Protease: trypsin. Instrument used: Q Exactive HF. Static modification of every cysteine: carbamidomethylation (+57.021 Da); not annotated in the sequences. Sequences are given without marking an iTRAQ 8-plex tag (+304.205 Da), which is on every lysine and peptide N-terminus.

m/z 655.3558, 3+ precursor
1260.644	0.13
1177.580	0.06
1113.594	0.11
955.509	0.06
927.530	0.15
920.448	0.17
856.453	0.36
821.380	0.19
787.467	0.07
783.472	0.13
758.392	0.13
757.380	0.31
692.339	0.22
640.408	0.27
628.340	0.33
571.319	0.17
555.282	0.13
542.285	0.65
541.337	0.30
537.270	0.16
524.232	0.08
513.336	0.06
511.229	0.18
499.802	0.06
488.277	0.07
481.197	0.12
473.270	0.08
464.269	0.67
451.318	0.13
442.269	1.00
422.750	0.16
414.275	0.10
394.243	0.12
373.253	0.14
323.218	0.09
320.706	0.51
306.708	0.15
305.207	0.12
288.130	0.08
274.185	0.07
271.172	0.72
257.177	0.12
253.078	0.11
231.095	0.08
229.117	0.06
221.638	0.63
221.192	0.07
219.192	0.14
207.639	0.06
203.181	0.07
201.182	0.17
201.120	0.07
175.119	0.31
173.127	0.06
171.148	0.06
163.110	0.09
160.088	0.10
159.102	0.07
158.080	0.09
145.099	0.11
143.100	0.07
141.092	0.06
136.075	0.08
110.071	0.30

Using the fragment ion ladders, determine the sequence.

Converting the precursor at m/z 655.3558 (3+) to neutral mass gives 1963.046 Da.

y series, C-terminal end first, starting from the mass of water plus a proton (19.018):
y1 175.119: +156.101 = R
y2 274.185: +99.066 = V
y3 373.253: +99.068 = V
y4 488.277: +115.024 = D
y6 692.339: +204.062 = a gap, perhaps G + M(+15.99)
y7 821.380: +129.041 = E
y8 920.448: +99.068 = V
y 1177.580: +257.132 = a gap, perhaps A + W, or R + T
Whole peptide (MH+) minus the last y ion: 786.47 = residues left unassigned

Here is the b series, read from the N-terminus and starting from a proton (1.007):
b1 442.269: +441.262 = H with the terminal +304.21
b2 541.337: +99.068 = V
b3 640.408: +99.071 = V
b4 787.467: +147.059 = F

Combined: HVVF[257.132 Da]VE[204.062 Da]DVVR. These steps give only the mass of each gap.

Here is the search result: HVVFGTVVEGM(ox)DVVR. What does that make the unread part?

GTV accounts for the 257.132 gap (calc. 257.138).
GM(ox) accounts for the 204.062 gap (calc. 204.057).
Its calculated mass is 1963.050 Da, and the precursor gives 1963.046.

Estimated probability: 99%
Fragment matches: 110.071 = Imm-H; 175.119 = y_1; 221.638 = b_1++; 229.117 = VE internal; 271.172 = b_2++; 274.185 = y_2; 320.706 = b_3++; 373.253 = y_3; 394.243 = b_4++; 414.275 = a_1; 422.750 = b_5++; 442.269 = b_1; 464.269 = b_6-H2O++; 473.270 = b_6++; 488.277 = y_4; 513.336 = a_2; 541.337 = b_2; 571.319 = y_5-CH4SO; 628.340 = y_6-CH4SO; 640.408 = b_3; 692.339 = y_6; 757.380 = y_7-CH4SO; 787.467 = b_4; 821.380 = y_7; 920.448 = y_8; 927.530 = b_6-H2O; 955.509 = y_9-CH4SO; 1177.580 = y_11; 1260.644 = y_12-CH4SO